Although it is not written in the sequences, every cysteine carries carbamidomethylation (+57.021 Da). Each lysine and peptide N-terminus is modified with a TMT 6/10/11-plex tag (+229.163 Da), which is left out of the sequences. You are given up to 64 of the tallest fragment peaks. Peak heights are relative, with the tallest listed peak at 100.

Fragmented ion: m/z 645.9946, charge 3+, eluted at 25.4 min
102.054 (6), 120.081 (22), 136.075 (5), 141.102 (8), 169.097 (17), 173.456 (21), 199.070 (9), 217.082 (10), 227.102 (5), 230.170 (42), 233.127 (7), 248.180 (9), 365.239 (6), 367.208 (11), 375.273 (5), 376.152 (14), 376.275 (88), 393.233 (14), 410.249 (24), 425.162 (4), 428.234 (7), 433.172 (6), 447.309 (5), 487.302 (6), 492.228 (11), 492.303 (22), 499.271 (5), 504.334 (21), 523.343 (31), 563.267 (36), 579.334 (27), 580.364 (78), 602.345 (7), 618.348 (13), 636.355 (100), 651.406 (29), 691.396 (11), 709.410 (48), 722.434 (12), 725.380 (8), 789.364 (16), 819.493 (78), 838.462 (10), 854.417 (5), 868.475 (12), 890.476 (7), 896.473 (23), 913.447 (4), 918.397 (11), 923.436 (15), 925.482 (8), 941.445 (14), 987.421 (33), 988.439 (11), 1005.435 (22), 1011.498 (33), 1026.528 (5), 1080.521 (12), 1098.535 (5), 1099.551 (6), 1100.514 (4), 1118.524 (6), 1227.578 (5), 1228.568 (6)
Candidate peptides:
1. YVSGPYDSEEGFK | 0.99
PTMs: only the fixed ones
Molecular formula: C83[13C]8H132N16[15N]2O28
Precursor mass error: -2.5 ppm
Backbone bonds with an ion: 11 of 12
Neutral mass: 1934.962 Da
Stretches of unproven order: P5-Y6
Peak identities: immonium E at 102.054 | immonium F at 120.081 | immonium Y at 136.075 | internal-SE-H2O at 199.070 | internal-SE at 217.082 | cleaved tag at 230.170 | a1 at 365.239 | internal-PYD at 376.152 | y1 at 376.275 | b1 at 393.233 | internal-GPYD at 433.172 | b2 at 492.303 | y2 at 523.343 | b3 at 579.334 | y3 at 580.364 | b4-H2O at 618.348 | b4 at 636.355 | y4-H2O at 691.396 | y4 at 709.410 | y5 at 838.462 | a6 at 868.475 | b6 at 896.473 | y6 at 925.482 | b7 at 1011.498 | b8-H2O at 1080.521 | b8 at 1098.535 | b9 at 1227.578

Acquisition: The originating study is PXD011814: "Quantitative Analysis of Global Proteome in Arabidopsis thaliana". The sample was taken from Arabidopsis thaliana. Recorded for this sample: material: seedling. Proteins were subjected to digestion with trypsin. Instrument = Q Exactive; fragmentation = HCD.